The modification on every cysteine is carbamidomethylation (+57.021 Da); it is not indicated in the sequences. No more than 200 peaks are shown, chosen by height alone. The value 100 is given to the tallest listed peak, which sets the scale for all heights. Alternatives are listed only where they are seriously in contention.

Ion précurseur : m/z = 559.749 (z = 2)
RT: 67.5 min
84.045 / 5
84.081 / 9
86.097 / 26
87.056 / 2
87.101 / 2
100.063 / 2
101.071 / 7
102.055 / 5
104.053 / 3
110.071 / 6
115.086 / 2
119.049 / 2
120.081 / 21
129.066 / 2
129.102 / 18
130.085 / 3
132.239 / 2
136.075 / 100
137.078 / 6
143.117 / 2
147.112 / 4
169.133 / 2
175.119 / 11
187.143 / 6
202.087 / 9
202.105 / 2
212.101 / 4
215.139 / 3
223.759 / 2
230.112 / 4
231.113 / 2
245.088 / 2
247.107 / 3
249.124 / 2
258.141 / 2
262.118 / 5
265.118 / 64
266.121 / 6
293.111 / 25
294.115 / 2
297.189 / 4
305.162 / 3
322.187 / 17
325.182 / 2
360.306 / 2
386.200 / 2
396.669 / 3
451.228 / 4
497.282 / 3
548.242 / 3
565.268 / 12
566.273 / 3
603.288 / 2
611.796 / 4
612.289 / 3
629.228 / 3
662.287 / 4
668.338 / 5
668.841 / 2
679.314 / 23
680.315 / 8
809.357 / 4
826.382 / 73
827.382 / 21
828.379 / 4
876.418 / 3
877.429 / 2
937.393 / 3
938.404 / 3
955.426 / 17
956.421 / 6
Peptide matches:
  YEFNNEFR (99%)
Modifications: none
Calculated mass: 1117.4829 Da
Source protein: CTP synthase (pyrG, A0ABN3ZDM4)
Precursor neutral mass: 1117.483 Da
Stretches of unproven order: none
Labelled peaks:
* 84.045 = imm(E-H2O)
* 87.056 = imm(N)
* 102.055 = imm(E)
* 120.081 = imm(F)
* 136.075 = imm(Y)
* 137.078 = imm(Y) iso1
* 175.119 = y1
* 262.118 = int(FN)
* 265.118 = a2
* 266.121 = a2 iso1
* 293.111 = b2
* 294.115 = b2 iso1
* 305.162 = y2-NH3
* 322.187 = y2
* 451.228 = y3
* 548.242 = y4-NH3
* 565.268 = y4
* 566.273 = y4 iso1
* 662.287 = y5-NH3
* 679.314 = y5
* 680.315 = y5 iso1
* 809.357 = y6-NH3
* 826.382 = y6
* 827.382 = y6 iso1
* 828.379 = y6 iso2
* 938.404 = y7-NH3
* 955.426 = y7
* 956.421 = y7 iso1

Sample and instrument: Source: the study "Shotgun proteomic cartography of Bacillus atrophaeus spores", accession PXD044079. The analysed material came from Bacillus atrophaeus ATCC 9372. Sample conditions: strain: ATCC 9372; material: spores; extract: SDS-PAGE single band, trypsin digest. Proteins were proteolysed with trypsin. Instrument used: Q Exactive HF.